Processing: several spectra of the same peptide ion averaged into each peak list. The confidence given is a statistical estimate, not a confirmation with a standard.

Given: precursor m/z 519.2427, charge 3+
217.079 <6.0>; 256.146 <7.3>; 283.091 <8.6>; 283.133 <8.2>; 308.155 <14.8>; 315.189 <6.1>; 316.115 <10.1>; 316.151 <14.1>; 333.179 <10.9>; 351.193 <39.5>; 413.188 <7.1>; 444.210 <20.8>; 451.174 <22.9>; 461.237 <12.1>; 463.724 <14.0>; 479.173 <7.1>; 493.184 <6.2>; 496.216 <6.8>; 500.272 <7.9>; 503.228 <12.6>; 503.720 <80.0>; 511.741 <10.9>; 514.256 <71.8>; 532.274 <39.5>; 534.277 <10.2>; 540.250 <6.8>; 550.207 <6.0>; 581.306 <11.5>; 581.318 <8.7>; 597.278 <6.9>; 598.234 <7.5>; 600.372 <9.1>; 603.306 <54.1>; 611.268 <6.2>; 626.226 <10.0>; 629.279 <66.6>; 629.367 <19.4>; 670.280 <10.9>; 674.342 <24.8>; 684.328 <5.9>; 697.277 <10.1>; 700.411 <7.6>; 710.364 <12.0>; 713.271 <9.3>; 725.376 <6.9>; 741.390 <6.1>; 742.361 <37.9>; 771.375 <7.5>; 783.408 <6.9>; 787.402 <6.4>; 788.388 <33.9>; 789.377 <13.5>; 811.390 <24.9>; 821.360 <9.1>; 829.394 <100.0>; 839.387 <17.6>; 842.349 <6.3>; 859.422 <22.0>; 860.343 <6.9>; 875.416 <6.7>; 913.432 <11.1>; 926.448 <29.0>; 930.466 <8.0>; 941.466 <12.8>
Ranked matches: {"DEAYFAANAAAQASR": 0.99}
Modifications: none
Formula: C66H98N20O24
Theoretical neutral mass: 1554.7063 Da
Order not fixed by the main ion series: D1-A3, A13-R15
Interpreted peaks: a2 217.079, b3 316.115, y3-NH3 316.151, y3 333.179, y4-NH3 444.210, a4 451.174, y4 461.237, b4 479.173, y5-H2O 514.256, y5 532.274, a5 598.234, y6 603.306, b5 626.226, y7 674.342, b6 697.277, y8-NH3 771.375, y8 788.388, y9 859.422, y10-NH3 913.432, y10 930.466

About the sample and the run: This one is from Zea mays. Fragmentation was carried out by CID.